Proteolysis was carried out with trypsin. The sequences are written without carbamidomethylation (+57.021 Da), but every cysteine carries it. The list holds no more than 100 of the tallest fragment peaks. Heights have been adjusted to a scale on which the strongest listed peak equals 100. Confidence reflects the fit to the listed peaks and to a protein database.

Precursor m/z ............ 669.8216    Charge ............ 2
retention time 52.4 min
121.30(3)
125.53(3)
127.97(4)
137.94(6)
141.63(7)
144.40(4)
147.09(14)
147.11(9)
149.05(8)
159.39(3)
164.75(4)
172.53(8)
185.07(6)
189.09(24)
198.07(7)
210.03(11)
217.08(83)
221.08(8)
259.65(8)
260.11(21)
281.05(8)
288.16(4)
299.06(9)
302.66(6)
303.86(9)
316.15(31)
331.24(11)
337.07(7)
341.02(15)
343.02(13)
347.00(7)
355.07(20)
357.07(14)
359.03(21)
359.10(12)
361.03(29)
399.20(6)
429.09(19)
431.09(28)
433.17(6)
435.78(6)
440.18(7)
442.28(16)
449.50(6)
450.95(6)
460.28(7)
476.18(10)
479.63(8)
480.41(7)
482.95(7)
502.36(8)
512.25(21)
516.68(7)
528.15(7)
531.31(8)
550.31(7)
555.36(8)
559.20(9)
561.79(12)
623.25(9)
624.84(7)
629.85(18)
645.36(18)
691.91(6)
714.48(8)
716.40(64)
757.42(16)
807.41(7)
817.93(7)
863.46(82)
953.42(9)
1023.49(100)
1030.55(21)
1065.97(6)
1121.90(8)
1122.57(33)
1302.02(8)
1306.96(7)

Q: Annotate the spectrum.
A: y1 +K (147.11) | y3 +AL (331.24) | y4 +E (460.28) | y5 +A (531.31) | y6 +N (645.36) | y7 +A (716.40) | y8 +F (863.46) | y9 +C (1023.49) | y9²⁺ (512.25) | y10 +V (1122.57) | y10²⁺ (561.79) | b2 +SE (217.08) | b3 +V (316.15) | b4 +C (476.18) | b5 +F (623.25) | a2 (189.09) | a3 (288.16) | int. VC (260.11)

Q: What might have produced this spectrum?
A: SEVCFANAEALK
ID confidence: 99%

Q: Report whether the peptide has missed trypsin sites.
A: No missed cleavages.

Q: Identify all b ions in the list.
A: b2, b3, b4 and b5.

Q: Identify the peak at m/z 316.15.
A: For m/z 316.15, the assignment is b3: the first 3 residues (SEV), charge 1+.